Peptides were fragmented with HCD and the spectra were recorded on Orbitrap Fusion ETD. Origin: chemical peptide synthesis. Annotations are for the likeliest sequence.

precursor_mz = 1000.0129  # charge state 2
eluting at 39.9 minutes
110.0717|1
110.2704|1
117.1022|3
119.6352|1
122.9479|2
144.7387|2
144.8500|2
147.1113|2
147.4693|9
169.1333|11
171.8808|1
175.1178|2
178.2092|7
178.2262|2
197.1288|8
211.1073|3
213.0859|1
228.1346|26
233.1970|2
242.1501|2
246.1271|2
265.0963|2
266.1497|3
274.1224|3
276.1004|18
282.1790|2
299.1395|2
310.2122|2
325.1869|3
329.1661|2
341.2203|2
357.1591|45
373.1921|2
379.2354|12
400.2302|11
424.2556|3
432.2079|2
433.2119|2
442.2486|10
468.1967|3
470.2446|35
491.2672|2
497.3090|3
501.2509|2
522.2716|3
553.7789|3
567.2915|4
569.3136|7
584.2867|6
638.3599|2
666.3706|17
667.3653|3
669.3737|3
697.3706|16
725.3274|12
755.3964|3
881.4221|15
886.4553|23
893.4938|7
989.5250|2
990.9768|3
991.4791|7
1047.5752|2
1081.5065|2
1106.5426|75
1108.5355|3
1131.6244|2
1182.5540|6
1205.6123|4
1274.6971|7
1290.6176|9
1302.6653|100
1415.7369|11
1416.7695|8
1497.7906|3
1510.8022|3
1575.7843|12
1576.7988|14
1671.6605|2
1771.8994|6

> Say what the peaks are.
169.13,internal PV-CO
197.13,internal PV
211.11,b_2-NH3
228.13,b_2
246.13,internal C(cam)L-CO
274.12,internal C(cam)L
276.10,y_2
310.21,internal LPV
325.19,b_3
357.16,internal PVC(cam)
373.19,internal VC(cam)L
424.26,b_4
470.24,internal PVC(cam)L
553.78,y_11++
567.29,internal PVC(cam)LP
584.29,b_5
666.37,internal PVC(cam)LPV
667.37,internal PVC(cam)LPV isotope
669.37,a_6
697.37,b_6
725.33,y_7
881.42,y_8
886.46,y_17++
893.49,b_8
1047.58,b_10
1106.54,y_11
1205.61,y_12
1274.70,b_12
1302.67,y_13
1415.74,y_14
1575.78,y_15
1576.80,y_15 isotope
1771.90,y_17

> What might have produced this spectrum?
VQPVC(cam)LPVPGARPPPGTPC(cam)
Assignment confidence: 99%
Other contenders: -